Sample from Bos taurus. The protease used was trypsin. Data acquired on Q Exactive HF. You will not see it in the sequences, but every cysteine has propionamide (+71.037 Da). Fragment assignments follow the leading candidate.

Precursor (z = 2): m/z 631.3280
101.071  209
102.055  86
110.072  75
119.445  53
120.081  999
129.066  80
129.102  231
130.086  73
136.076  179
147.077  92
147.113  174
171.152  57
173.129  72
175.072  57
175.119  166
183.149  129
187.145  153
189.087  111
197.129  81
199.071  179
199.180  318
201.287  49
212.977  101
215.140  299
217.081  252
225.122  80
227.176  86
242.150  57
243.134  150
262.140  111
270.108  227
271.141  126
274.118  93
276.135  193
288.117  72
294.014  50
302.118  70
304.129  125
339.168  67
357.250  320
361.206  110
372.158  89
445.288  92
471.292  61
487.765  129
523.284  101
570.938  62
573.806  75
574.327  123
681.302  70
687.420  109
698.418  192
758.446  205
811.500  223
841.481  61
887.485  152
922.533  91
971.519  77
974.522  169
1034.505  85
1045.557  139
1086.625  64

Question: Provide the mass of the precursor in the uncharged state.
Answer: Result 1260.641 Da; calc: (m/z − 1.00728) × 2.

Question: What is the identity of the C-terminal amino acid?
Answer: Arginine, written R.

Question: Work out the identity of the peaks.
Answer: 175.119 (y1), 445.288 (y4), 574.327 (y5), 687.420 (y6), 758.446 (y7), 887.485 (y8), 974.522 (y9), 487.765 (y9++), 1045.557 (y10), 523.284 (y10++), 573.806 (y11++), 217.081 (b2), 288.117 (b3), 199.071 (b2-H2O), 270.108 (b3-H2O), 189.087 (a2), 102.055 (Imm-E)

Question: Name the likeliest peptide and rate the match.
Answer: DTASEALEAAKR [fairly confident, 90%]

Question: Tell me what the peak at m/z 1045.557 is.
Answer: The signal at m/z 1045.557 is annotated y10: the last 10 residues (ASEALEAAKR), charge 1+.